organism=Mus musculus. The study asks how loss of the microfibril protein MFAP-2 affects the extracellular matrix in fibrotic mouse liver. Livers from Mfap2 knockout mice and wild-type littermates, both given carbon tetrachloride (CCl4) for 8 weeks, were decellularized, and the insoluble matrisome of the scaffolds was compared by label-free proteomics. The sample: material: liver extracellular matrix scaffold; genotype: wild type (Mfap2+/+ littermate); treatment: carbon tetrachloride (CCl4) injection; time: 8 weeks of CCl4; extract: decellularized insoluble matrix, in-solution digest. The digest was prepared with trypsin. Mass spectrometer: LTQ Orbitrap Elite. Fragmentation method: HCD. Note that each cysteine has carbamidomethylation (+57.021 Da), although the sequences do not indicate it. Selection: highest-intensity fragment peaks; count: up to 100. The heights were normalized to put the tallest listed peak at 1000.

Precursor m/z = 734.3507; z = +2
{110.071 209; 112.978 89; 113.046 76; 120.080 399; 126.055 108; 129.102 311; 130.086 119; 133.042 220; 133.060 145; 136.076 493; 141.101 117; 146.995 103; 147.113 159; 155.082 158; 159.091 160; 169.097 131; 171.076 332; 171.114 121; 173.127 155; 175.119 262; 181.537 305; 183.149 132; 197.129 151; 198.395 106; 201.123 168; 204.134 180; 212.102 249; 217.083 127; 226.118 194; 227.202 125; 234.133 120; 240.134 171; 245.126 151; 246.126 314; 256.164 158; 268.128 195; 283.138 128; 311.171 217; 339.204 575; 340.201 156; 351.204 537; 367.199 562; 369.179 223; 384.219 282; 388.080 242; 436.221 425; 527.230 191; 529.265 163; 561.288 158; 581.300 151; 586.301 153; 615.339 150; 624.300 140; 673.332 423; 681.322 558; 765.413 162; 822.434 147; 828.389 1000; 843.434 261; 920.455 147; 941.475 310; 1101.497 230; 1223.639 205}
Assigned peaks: 147.11: y1, 204.13: y2, 351.20: y3, 624.30: y6, 681.32: y7, 828.39: y8, 941.48: y9, 1101.50: y10, 268.13: b3, 367.20: b4, 527.23: b5, 129.10: y1-18, 130.09: y1-17, 240.13: a3, 339.20: a4, 256.16: internal-GVV, 120.08: imm. F, 133.04: imm. C(cam)
Possible sequences: {"[-17.0265]-QGVVCIFGTGDFGK": "99%"}
Modifications: cyclisation to pyroglutamate on the N-terminus
Calculated monoisotopic mass: 1466.6864 Da
Cleavages seen: 9 of 13
Protein: Metalloreductase STEAP4 (Steap4, Q923B6)
Neutral mass: 1466.687 Da
Residues the ladder does not order: Q1-V3, T9-D11